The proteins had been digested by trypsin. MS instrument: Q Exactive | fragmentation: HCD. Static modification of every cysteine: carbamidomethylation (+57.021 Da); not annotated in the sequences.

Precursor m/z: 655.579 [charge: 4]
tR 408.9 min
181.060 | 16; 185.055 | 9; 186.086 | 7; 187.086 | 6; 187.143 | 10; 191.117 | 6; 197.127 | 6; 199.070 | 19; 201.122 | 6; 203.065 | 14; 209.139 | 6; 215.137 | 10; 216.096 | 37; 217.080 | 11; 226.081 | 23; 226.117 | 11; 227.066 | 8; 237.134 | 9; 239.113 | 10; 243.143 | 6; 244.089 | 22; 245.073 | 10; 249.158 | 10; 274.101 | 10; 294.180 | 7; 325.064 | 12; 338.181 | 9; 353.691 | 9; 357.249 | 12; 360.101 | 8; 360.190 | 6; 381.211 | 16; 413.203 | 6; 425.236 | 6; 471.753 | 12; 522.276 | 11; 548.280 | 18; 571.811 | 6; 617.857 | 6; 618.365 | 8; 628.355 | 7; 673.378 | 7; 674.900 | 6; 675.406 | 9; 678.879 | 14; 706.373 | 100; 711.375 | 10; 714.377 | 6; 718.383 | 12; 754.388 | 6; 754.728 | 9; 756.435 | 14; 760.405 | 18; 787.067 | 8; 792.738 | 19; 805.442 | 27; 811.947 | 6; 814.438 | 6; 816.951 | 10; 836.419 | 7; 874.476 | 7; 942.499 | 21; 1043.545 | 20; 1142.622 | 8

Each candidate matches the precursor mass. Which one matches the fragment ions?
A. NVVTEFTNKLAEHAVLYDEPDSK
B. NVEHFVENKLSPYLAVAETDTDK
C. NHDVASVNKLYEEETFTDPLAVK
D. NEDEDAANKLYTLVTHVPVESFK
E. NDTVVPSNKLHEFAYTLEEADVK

Which one? D, NEDEDAANKLYTLVTHVPVESFK.

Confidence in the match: secure, 99%
Identified fragments:
706.373 y6
216.096 a2
805.442 y7
226.081 b2-H2O
244.089 b2
942.499 y8
1043.545 y9
199.070 ES-H2O internal
792.738 y21+++
760.405 y13++
381.211 y3
678.879 y12++
471.753 y8++
217.080 ES internal
522.276 y9++
239.113 TH internal
187.143 TL-CO internal
711.375 y19+++
816.951 y14++
215.137 TL internal
245.073 ED internal
353.691 y6++
338.181 VTH internal
237.134 HV internal
754.728 y20+++ M+1
360.101 DED internal
1142.622 y10
227.066 b2-NH3
628.355 y11++
186.086 AN internal
294.180 y2
197.127 VP internal
571.811 y10++
425.236 VPVE internal
413.203 PVES internal
243.143 NK internal
201.122 VT internal
209.139 HV-CO internal
754.388 y20+++